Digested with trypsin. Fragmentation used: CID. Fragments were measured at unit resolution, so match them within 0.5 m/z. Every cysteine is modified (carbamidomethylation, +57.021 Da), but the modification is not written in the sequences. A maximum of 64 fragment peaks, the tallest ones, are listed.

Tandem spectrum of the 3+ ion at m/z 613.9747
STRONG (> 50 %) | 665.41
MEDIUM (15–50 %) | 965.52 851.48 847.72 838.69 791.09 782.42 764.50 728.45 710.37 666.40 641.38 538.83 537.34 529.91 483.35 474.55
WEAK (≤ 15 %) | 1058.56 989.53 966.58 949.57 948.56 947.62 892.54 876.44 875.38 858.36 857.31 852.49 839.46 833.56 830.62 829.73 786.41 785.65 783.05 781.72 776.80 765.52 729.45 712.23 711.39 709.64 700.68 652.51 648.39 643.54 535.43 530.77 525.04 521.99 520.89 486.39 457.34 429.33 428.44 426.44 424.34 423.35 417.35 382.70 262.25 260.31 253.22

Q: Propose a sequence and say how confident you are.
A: DHFGLASFNSVQNYLK (0.99)

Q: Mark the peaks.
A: y5 665.41, y6 764.50, b15++ 847.72, b10++ 538.83, b7 728.45, b10-H2O++ 529.91, y5 iso1 666.40, b14++ 791.09, y4 537.34, y7 851.48, y8 965.52, y8++ 483.35, b7-H2O 710.37, b6 641.38, b8-H2O++ or a4 429.33, y8-NH3 948.56, y6 iso1 765.52, b8 875.38, y14-H2O++ 785.65, b9 989.53, b12++ 652.51, y7-H2O 833.56, b13++ 709.64, y7++ 426.44, y5-NH3 648.39, b7-H2O iso1 711.39, y6++ 382.70, b9-H2O++ 486.39, y3 423.35, b7 iso1 729.45, y8 iso1 966.58, y2 260.31, b4 457.34, y8-NH3 iso1 949.57, y7 iso1 852.49, b8 iso1 876.44, b2 253.22, b10-H2O 1058.56